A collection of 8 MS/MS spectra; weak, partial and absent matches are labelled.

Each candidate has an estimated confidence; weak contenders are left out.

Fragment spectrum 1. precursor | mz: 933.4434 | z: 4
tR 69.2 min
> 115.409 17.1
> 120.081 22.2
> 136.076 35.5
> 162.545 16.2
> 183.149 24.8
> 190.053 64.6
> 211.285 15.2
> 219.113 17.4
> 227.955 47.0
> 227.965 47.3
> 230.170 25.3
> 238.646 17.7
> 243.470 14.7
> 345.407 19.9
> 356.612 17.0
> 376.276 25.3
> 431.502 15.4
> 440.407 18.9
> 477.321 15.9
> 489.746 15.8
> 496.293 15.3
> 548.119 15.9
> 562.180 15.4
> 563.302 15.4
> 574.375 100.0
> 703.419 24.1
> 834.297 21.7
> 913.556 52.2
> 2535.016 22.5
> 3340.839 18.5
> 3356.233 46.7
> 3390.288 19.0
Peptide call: [Acetyl]-M[Oxidation]EDQSNAAPAVAAENGGNTAQEVSSTTQPIEPTK[TMT6plex]
How sure: 0.60
Measured neutral mass: 3729.744 Da
Ion assignments:
> 115.409 17.1 = unassigned
> 120.081 22.2 = unassigned
> 136.076 35.5 = unassigned
> 162.545 16.2 = unassigned
> 183.149 24.8 = unassigned
> 190.053 64.6 = b1
> 211.285 15.2 = unassigned
> 219.113 17.4 = unassigned
> 227.955 47.0 = unassigned
> 227.965 47.3 = unassigned
> 230.170 25.3 = cleaved tag
> 238.646 17.7 = unassigned
> 243.470 14.7 = unassigned
> 345.407 19.9 = unassigned
> 356.612 17.0 = unassigned
> 376.276 25.3 = y1
> 431.502 15.4 = unassigned
> 440.407 18.9 = unassigned
> 477.321 15.9 = y2
> 489.746 15.8 = unassigned
> 496.293 15.3 = unassigned
> 548.119 15.9 = unassigned
> 562.180 15.4 = b4
> 563.302 15.4 = unassigned
> 574.375 100.0 = y3
> 703.419 24.1 = y4
> 834.297 21.7 = b7
> 913.556 52.2 = y6
> 2535.016 22.5 = unassigned
> 3340.839 18.5 = unassigned
> 3356.233 46.7 = unassigned
> 3390.288 19.0 = unassigned

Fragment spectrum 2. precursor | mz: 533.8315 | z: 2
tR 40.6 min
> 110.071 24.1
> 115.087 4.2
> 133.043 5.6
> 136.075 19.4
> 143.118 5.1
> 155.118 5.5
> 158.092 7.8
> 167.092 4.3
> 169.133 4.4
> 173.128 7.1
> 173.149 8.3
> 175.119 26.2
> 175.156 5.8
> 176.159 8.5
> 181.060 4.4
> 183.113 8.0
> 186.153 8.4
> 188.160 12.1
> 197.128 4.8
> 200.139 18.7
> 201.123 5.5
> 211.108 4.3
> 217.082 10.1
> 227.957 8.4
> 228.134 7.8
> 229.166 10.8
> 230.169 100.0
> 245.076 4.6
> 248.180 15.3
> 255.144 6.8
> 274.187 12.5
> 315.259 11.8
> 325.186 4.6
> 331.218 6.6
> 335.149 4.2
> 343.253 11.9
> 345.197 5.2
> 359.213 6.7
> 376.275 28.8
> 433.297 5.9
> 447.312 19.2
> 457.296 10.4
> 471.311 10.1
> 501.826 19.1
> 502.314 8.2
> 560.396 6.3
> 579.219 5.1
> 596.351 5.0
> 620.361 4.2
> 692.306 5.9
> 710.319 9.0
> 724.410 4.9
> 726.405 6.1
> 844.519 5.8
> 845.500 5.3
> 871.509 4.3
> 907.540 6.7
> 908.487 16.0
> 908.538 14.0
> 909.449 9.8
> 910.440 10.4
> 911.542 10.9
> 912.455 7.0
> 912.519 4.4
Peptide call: [TMT6plex]-IQPVQPR
How sure: 0.30
Measured neutral mass: 1065.648 Da
Ion assignments:
> 110.071 24.1 = unassigned
> 115.087 4.2 = unassigned
> 133.043 5.6 = unassigned
> 136.075 19.4 = unassigned
> 143.118 5.1 = unassigned
> 155.118 5.5 = unassigned
> 158.092 7.8 = y1-NH3
> 167.092 4.3 = unassigned
> 169.133 4.4 = unassigned
> 173.128 7.1 = unassigned
> 173.149 8.3 = unassigned
> 175.119 26.2 = y1
> 175.156 5.8 = unassigned
> 176.159 8.5 = unassigned
> 181.060 4.4 = unassigned
> 183.113 8.0 = unassigned
> 186.153 8.4 = unassigned
> 188.160 12.1 = unassigned
> 197.128 4.8 = unassigned
> 200.139 18.7 = unassigned
> 201.123 5.5 = unassigned
> 211.108 4.3 = unassigned
> 217.082 10.1 = unassigned
> 227.957 8.4 = unassigned
> 228.134 7.8 = unassigned
> 229.166 10.8 = unassigned
> 230.169 100.0 = cleaved tag
> 245.076 4.6 = unassigned
> 248.180 15.3 = unassigned
> 255.144 6.8 = y2-NH3
> 274.187 12.5 = unassigned
> 315.259 11.8 = a1
> 325.186 4.6 = unassigned
> 331.218 6.6 = unassigned
> 335.149 4.2 = unassigned
> 343.253 11.9 = b1
> 345.197 5.2 = unassigned
> 359.213 6.7 = unassigned
> 376.275 28.8 = unassigned
> 433.297 5.9 = unassigned
> 447.312 19.2 = unassigned
> 457.296 10.4 = unassigned
> 471.311 10.1 = b2
> 501.826 19.1 = unassigned
> 502.314 8.2 = unassigned
> 560.396 6.3 = unassigned
> 579.219 5.1 = unassigned
> 596.351 5.0 = y5
> 620.361 4.2 = unassigned
> 692.306 5.9 = unassigned
> 710.319 9.0 = unassigned
> 724.410 4.9 = y6
> 726.405 6.1 = unassigned
> 844.519 5.8 = unassigned
> 845.500 5.3 = unassigned
> 871.509 4.3 = unassigned
> 907.540 6.7 = unassigned
> 908.487 16.0 = unassigned
> 908.538 14.0 = unassigned
> 909.449 9.8 = unassigned
> 910.440 10.4 = unassigned
> 911.542 10.9 = unassigned
> 912.455 7.0 = unassigned
> 912.519 4.4 = unassigned

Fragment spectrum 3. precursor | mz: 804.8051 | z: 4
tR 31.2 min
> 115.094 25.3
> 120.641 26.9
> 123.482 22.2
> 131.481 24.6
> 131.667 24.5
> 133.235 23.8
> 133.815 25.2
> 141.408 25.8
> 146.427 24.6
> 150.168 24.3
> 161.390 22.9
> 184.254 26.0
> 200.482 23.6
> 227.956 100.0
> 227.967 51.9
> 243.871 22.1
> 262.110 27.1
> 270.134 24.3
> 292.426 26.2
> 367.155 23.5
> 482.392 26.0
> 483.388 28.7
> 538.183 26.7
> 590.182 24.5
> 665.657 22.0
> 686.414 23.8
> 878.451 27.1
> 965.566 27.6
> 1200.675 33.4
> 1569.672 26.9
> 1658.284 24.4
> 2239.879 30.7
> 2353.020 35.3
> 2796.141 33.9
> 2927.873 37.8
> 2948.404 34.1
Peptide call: unidentified
Measured neutral mass: 3215.191 Da

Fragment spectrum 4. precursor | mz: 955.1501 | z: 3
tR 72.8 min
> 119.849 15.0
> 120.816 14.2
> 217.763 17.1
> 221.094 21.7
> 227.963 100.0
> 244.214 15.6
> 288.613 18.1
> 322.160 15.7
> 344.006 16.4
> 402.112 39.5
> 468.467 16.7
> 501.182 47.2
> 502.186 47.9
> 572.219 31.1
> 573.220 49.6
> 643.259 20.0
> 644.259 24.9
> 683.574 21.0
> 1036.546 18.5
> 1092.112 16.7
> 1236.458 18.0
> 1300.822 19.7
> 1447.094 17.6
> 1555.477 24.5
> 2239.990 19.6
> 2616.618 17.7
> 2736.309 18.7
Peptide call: unknown
Measured neutral mass: 2862.428 Da

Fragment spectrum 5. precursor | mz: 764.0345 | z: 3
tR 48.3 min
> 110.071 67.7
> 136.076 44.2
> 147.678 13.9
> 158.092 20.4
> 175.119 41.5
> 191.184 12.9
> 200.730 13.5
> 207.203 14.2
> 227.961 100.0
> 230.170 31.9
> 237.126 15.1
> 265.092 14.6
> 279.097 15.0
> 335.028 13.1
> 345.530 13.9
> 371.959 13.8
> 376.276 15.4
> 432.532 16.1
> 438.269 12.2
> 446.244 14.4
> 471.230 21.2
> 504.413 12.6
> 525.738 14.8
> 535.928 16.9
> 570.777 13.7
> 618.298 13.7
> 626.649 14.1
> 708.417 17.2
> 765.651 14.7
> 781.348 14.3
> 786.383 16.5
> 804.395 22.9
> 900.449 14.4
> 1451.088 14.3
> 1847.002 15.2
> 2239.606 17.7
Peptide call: [TMT6plex]-TDAEASHAQQQIQAEYDR
How sure: 0.90
Modifications: a TMT 6/10/11-plex tag on the N-terminus
Chemical formula: C92[13C]4H149N28[15N]O36
Mass error: -0.3 ppm
Explained intensity: 41%
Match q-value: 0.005
Species: Drosophila melanogaster
Measured neutral mass: 2289.082 Da
Ion assignments:
> 110.071 67.7 = H immonium
> 136.076 44.2 = Y immonium
> 147.678 13.9 = unassigned
> 158.092 20.4 = y1-NH3
> 175.119 41.5 = y1
> 191.184 12.9 = unassigned
> 200.730 13.5 = unassigned
> 207.203 14.2 = unassigned
> 227.961 100.0 = unassigned
> 230.170 31.9 = cleaved tag
> 237.126 15.1 = unassigned
> 265.092 14.6 = unassigned
> 279.097 15.0 = unassigned
> 335.028 13.1 = unassigned
> 345.530 13.9 = unassigned
> 371.959 13.8 = unassigned
> 376.276 15.4 = unassigned
> 432.532 16.1 = unassigned
> 438.269 12.2 = unassigned
> 446.244 14.4 = b2
> 471.230 21.2 = b7 2+
> 504.413 12.6 = unassigned
> 525.738 14.8 = unassigned
> 535.928 16.9 = unassigned
> 570.777 13.7 = b9 2+
> 618.298 13.7 = unassigned
> 626.649 14.1 = unassigned
> 708.417 17.2 = unassigned
> 765.651 14.7 = unassigned
> 781.348 14.3 = y6
> 786.383 16.5 = b6-H2O
> 804.395 22.9 = b6
> 900.449 14.4 = unassigned
> 1451.088 14.3 = unassigned
> 1847.002 15.2 = unassigned
> 2239.606 17.7 = unassigned

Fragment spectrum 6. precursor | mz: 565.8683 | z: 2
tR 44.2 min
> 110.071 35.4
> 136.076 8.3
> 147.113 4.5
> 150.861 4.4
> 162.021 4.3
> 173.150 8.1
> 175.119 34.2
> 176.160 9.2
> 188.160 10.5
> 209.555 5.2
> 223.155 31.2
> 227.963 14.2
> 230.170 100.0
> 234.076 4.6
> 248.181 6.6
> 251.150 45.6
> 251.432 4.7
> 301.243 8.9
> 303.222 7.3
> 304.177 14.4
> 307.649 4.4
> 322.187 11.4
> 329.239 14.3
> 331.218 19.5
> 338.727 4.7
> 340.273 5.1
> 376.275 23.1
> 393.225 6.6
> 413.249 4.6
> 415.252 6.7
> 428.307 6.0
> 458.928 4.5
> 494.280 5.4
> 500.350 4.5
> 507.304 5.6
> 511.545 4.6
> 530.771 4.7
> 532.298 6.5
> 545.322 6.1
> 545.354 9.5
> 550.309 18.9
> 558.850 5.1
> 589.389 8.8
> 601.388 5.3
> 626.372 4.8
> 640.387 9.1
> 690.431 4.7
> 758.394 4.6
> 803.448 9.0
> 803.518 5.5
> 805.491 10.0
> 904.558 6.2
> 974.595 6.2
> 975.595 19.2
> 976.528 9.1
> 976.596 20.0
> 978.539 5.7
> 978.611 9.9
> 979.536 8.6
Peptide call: unidentified
Measured neutral mass: 1129.722 Da

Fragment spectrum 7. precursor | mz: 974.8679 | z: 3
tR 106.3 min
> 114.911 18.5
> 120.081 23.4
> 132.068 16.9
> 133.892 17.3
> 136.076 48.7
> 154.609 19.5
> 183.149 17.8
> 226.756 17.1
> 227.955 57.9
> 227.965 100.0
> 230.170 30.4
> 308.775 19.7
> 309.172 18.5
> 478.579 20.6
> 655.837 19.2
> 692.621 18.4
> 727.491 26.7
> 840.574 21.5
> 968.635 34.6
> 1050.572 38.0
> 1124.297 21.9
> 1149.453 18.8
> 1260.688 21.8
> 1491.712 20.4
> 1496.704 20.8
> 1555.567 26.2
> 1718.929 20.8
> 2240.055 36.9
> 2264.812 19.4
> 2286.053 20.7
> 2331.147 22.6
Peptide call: [TMT6plex]-LLLSALQMVDEGYPIPLQGELHTR
How sure: 0.60
Measured neutral mass: 2921.582 Da
Ion assignments:
> 114.911 18.5 = unassigned
> 120.081 23.4 = unassigned
> 132.068 16.9 = unassigned
> 133.892 17.3 = unassigned
> 136.076 48.7 = Y immonium
> 154.609 19.5 = unassigned
> 183.149 17.8 = unassigned
> 226.756 17.1 = unassigned
> 227.955 57.9 = unassigned
> 227.965 100.0 = unassigned
> 230.170 30.4 = cleaved tag
> 308.775 19.7 = unassigned
> 309.172 18.5 = unassigned
> 478.579 20.6 = unassigned
> 655.837 19.2 = unassigned
> 692.621 18.4 = unassigned
> 727.491 26.7 = b5
> 840.574 21.5 = b6
> 968.635 34.6 = b7
> 1050.572 38.0 = y9
> 1124.297 21.9 = unassigned
> 1149.453 18.8 = unassigned
> 1260.688 21.8 = y11
> 1491.712 20.4 = unassigned
> 1496.704 20.8 = unassigned
> 1555.567 26.2 = unassigned
> 1718.929 20.8 = unassigned
> 2240.055 36.9 = unassigned
> 2264.812 19.4 = unassigned
> 2286.053 20.7 = unassigned
> 2331.147 22.6 = unassigned

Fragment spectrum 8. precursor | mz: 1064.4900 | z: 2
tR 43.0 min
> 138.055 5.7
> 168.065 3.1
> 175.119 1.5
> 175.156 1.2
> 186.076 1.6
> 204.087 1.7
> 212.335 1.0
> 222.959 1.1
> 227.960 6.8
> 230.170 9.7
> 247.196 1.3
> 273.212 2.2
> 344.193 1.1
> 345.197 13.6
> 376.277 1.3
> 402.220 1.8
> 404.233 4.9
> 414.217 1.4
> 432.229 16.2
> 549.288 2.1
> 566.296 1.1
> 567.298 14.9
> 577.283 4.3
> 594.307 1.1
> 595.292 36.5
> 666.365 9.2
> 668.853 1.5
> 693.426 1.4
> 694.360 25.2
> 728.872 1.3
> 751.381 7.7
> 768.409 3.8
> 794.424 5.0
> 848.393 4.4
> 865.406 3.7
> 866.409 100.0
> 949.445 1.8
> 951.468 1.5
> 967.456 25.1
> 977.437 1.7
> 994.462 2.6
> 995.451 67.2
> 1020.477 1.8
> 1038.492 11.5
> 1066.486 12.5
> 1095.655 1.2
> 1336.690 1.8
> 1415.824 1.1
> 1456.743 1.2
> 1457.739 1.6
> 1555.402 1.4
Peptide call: no confident match
Measured neutral mass: 2126.965 Da

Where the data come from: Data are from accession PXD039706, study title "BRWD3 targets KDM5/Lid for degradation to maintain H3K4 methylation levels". The biological source of the sample is Drosophila melanogaster. Recorded for this sample: material: embryos; time: 18-24 h after egg laying; extract: anti-HA immunoprecipitation; mixed conditions: BRWD3-HA IP and Oregon-R control IP, 3 replicates each. Digestion: trypsin. Peptides were fragmented with HCD and the spectra were recorded on Orbitrap Fusion.